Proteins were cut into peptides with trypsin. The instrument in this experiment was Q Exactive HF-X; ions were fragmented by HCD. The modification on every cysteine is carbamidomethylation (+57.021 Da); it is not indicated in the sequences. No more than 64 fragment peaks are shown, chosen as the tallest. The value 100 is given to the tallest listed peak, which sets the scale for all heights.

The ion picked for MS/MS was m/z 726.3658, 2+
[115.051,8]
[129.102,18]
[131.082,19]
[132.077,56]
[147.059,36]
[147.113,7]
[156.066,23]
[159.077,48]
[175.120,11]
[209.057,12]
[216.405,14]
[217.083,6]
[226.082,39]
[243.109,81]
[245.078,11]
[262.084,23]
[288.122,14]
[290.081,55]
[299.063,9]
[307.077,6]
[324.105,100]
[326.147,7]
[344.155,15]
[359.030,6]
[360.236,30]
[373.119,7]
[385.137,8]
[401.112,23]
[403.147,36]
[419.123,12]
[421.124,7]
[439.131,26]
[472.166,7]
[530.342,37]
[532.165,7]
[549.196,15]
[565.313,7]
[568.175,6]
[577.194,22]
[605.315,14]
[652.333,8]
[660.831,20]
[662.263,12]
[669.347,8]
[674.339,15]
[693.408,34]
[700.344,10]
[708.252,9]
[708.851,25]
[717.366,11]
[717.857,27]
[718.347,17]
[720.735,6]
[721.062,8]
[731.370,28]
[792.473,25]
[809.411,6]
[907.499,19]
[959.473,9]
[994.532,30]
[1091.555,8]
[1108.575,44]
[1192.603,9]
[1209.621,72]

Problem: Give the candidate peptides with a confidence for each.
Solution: NQTNSDVYGIGRK, 0.99

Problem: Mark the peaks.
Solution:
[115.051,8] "?"
[129.102,18] "y1-18"
[131.082,19] "?"
[132.077,56] "?"
[147.059,36] "?"
[147.113,7] "y1"
[156.066,23] "?"
[159.077,48] "?"
[175.120,11] "?"
[209.057,12] "?"
[216.405,14] "?"
[217.083,6] "?"
[226.082,39] "b2-17"
[243.109,81] "b2"
[245.078,11] "?"
[262.084,23] "?"
[288.122,14] "?"
[290.081,55] "?"
[299.063,9] "?"
[307.077,6] "?"
[324.105,100] "?"
[326.147,7] "b3-18"
[344.155,15] "b3"
[359.030,6] "?"
[360.236,30] "y3"
[373.119,7] "?"
[385.137,8] "?"
[401.112,23] "?"
[403.147,36] "?"
[419.123,12] "?"
[421.124,7] "?"
[439.131,26] "?"
[472.166,7] "?"
[530.342,37] "y5"
[532.165,7] "?"
[549.196,15] "?"
[565.313,7] "?"
[568.175,6] "?"
[577.194,22] "?"
[605.315,14] "y11(2+)"
[652.333,8] "?"
[660.831,20] "y12-17(2+)"
[662.263,12] "?"
[669.347,8] "y12(2+)"
[674.339,15] "?"
[693.408,34] "y6"
[700.344,10] "?"
[708.252,9] "?"
[708.851,25] "?"
[717.366,11] "prec-18(2+)"
[717.857,27] "prec-17(2+)"
[718.347,17] "?"
[720.735,6] "?"
[721.062,8] "?"
[731.370,28] "?"
[792.473,25] "y7"
[809.411,6] "?"
[907.499,19] "y8"
[959.473,9] "?"
[994.532,30] "y9"
[1091.555,8] "y10-17"
[1108.575,44] "y10"
[1192.603,9] "y11-17"
[1209.621,72] "y11"

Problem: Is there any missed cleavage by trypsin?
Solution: 1 found, after R12.

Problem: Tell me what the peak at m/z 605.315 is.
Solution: Ion: y11(2+). m/z: 605.315. Corresponds to the last 11 residues (TNSDVYGIGRK), charge 2+.